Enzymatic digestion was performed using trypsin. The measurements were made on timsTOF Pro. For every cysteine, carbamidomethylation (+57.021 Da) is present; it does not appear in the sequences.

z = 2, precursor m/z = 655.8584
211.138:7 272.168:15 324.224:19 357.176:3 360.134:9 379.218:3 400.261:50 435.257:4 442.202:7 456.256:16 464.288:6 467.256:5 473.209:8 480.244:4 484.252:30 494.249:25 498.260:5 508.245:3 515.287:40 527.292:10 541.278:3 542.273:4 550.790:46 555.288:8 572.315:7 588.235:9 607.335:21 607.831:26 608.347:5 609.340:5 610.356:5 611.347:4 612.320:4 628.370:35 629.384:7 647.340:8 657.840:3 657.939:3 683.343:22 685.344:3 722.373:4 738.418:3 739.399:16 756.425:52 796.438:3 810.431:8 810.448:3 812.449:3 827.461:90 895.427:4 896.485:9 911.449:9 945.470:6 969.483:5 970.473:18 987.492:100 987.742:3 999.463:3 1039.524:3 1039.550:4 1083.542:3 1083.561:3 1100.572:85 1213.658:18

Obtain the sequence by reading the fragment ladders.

The precursor's neutral mass is 1309.702 Da, given m/z 655.8584 and charge 2+.

We read the y series from the C-terminus, starting from water plus a proton (19.018):
y2 272.168: +253.150 = tentatively P + R, order unknown
y3 400.261: +128.093 = K
y4 515.287: +115.026 = D
y5 628.370: +113.083 = L/I
y6 756.425: +128.055 = Q
y7 827.461: +71.036 = A
y8 987.492: +160.031 = C(+57.02)
y9 1100.572: +113.080 = L/I
y10 1213.658: +113.086 = L/I
From the last y ion to the intact peptide (MH+): 97.05 = P

b series, reading in from the N-terminus, initial value a proton (1.007):
b2 211.138: +210.131 = tentatively L/I + P, order unknown
b3 324.224: +113.086 = L/I
b4 484.252: +160.028 = C(+57.02)
b5 555.288: +71.036 = A
b6 683.343: +128.055 = Q
b8 911.449: +228.106 = tentatively D + L/I, or E + V, or M + P, order unknown
b9 1039.550: +128.101 = K
Between the last b ion and the whole peptide (MH+ - H2O): 253.15 = tentatively P + R, order unknown

So far the sequence reads PLLCAQLDK(253.150 Da), with masses in place of the unread parts. Any L could be I.

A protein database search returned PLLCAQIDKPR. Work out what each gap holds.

253.150 = PR (calculated 253.154)
Calculated mass 1309.718 Da; observed 1309.702 Da.

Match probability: 99%
Matched peaks: {"y2": 272.17, "y3": 400.26, "y4": 515.29, "y5": 628.37, "y6": 756.43, "y7": 827.46, "y8": 987.49, "y8++": 494.25, "y9": 1100.57, "y9++": 550.79, "y10": 1213.66, "y10++": 607.34, "b2": 211.14, "b3": 324.22, "b4": 484.25, "b5": 555.29, "b6": 683.34, "b8": 911.45, "b9": 1039.55, "y4-NH3": 498.26, "y5-H2O": 610.36, "y5-NH3": 611.35, "y6-H2O": 738.42, "y6-NH3": 739.40, "y7-NH3": 810.43, "y8-H2O": 969.48, "y8-NH3": 970.47, "y9-NH3": 1083.54, "y9-NH3++": 542.27, "a4": 456.26, "a5": 527.29, "precursor-NH3++": 647.34, "int(LCAQ)": 473.21, "y10++ iso1": 607.83}